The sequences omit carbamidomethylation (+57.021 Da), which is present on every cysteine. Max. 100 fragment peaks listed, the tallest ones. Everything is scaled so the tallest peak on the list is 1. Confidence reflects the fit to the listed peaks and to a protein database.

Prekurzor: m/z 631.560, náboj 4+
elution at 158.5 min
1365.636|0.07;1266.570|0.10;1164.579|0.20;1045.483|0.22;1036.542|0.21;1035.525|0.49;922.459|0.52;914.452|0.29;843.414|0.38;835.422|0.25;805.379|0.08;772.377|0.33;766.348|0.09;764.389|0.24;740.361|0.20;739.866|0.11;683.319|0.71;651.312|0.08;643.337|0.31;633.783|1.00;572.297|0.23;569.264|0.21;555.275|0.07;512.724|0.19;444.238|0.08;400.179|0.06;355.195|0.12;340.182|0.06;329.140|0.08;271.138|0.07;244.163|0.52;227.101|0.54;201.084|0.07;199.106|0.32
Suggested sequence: RPYPHDEELEVLMAAEAQAEPK
Conf.: confident
Modified residues: none; Monoisotopic mass: 2522.2111 Da; Share of listed intensity explained: 77%; Backbone bonds with an ion: 13 of 21; Source protein: Microtubule-associated protein 2 (Map2, P15146); Measured neutral mass: 2522.211 Da
Assigned peaks:
633.783 b10^2+
683.319 b11^2+
227.101 int EP
244.163 y2
843.414 y8
772.377 y7
199.106 int EP-28
643.337 y6
914.452 y9
572.297 y5
1045.483 y10
569.264 b9^2+
740.361 b12^2+ 13C
512.724 b8^2+
355.195 y3-18
739.866 b12^2+
1266.570 b10
766.348 b6
651.312 b17^3+
329.140 int EAQ
444.238 y4
805.379 b13^2+
555.275 y5-17
271.138 int AQA
201.084 int AE
1365.636 b11
400.179 int AEAQ

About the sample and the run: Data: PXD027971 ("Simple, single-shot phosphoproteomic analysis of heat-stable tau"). Species listed for the study: Macaca mulatta and Rattus norvegicus. The digesting enzyme was trypsin. Acquired on Q Exactive.